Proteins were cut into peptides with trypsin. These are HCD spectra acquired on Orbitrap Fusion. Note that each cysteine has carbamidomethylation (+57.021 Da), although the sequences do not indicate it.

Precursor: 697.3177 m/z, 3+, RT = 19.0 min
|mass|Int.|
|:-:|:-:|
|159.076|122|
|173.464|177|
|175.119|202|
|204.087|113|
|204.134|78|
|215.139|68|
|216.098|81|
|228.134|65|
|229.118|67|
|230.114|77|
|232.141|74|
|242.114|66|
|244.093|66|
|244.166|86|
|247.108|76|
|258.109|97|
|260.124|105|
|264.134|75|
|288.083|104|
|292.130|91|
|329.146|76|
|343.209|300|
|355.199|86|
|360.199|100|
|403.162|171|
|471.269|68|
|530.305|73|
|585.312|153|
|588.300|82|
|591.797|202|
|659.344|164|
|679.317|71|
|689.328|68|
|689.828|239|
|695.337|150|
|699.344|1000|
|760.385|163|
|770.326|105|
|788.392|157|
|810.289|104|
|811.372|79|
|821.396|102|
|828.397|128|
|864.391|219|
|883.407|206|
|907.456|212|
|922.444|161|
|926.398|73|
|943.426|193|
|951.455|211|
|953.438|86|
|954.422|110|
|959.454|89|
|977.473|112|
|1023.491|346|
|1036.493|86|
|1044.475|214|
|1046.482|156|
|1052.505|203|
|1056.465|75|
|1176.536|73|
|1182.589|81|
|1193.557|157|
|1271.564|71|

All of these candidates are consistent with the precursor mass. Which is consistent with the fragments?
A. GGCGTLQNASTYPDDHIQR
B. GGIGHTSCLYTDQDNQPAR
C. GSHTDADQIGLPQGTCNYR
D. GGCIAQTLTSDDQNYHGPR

Option B: GGIGHTSCLYTDQDNQPAR.

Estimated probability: 0.99
Assigned peaks: 343.209 y3, 1044.475 y9, 883.407 b9, 175.119 y1, 943.426 y8, 1046.482 b10, 585.312 y5, 828.397 y7, 770.326 b8, 811.372 y7-NH3, 926.398 y8-NH3, 471.269 y4, 228.134 b3